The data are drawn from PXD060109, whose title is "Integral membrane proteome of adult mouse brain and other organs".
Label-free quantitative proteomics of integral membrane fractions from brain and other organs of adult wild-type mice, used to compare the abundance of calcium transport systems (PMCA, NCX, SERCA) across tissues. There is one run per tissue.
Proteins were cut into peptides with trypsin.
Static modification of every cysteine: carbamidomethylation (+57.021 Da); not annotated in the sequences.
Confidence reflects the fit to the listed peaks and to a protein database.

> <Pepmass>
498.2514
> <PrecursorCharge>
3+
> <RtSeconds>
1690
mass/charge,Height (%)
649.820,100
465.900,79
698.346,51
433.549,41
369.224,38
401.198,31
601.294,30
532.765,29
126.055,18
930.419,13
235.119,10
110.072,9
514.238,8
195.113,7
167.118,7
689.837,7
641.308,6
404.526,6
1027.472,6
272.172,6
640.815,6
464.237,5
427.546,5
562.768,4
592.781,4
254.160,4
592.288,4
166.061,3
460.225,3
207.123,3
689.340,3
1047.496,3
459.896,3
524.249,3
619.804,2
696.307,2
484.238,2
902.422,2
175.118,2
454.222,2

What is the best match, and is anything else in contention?
PPPHHSGREEPRP - high

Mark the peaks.
* 649.820 = y_11 2+
* 465.900 = y_12 3+
* 698.346 = y_12 2+
* 433.549 = y_11 3+
* 369.224 = y_3
* 401.198 = y_10 3+
* 601.294 = y_10 2+
* 532.765 = y_9 2+
* 235.119 = int(PH)
* 110.072 = Imm-H
* 195.113 = b_2
* 167.118 = a_2
* 689.837 = y_12-NH3 2+
* 641.308 = y_11-NH3 2+
* 272.172 = y_2
* 640.815 = y_11-H2O 2+
* 464.237 = y_8 2+
* 562.768 = b_10 2+
* 592.781 = y_10-NH3 2+
* 254.160 = y_2-H2O
* 592.288 = y_10-H2O 2+
* 207.123 = int(PH-CO)
* 689.340 = b_12 2+
* 1047.496 = y_9-NH3
* 524.249 = y_9-NH3 2+